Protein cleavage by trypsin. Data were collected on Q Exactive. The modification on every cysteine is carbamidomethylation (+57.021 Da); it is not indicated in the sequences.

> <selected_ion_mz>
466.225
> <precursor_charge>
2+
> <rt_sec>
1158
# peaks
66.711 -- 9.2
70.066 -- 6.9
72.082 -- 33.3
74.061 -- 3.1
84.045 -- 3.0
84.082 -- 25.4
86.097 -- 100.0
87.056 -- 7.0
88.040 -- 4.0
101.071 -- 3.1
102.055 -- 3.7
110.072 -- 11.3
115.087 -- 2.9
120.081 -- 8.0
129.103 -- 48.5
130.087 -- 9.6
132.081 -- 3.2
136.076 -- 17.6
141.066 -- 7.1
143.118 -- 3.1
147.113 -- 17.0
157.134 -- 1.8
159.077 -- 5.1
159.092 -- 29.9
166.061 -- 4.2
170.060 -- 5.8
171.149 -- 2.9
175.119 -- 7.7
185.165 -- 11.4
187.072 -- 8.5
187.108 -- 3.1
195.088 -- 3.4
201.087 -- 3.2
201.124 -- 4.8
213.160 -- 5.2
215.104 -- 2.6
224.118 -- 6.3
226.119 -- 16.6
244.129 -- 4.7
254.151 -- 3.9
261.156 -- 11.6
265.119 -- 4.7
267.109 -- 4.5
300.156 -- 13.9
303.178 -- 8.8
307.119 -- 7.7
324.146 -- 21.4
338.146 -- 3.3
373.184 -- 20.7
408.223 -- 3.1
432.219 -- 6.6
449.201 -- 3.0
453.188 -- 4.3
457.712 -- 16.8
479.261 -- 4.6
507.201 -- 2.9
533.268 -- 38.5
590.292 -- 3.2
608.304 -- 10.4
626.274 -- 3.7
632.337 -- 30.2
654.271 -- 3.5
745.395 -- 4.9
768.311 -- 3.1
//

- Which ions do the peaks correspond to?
  147.113: y1 +K; 261.156: y2 +N; 408.223: y3 +F; 479.261: y4 +A; 608.304: y5 +E; 373.184: y6++ +H; 324.146: b2 +WH; 453.188: b3 +E; 129.103: y1-H2O; 130.087: y1-NH3; 244.129: y2-NH3; 590.292: y5-H2O; 768.311: b6-NH3; 457.712: parent-NH3++; 338.146: int(HEA); 84.045: immonium E-H2O; 84.082: immonium K-NH3; 87.056: immonium N; 102.055: immonium E; 110.072: immonium H; 120.081: immonium F; 159.092: immonium W

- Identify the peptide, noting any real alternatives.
  WHEAFNK
Match confidence: 99%
Further peaks fit a co-eluting peptide: ADIVTEGAR, charge 2, m/z 466.25; its peaks: 175.119: y1; 187.072: b2; 300.156: b3; 303.178: y3; 432.219: y4; 533.268: y5; 632.337: y6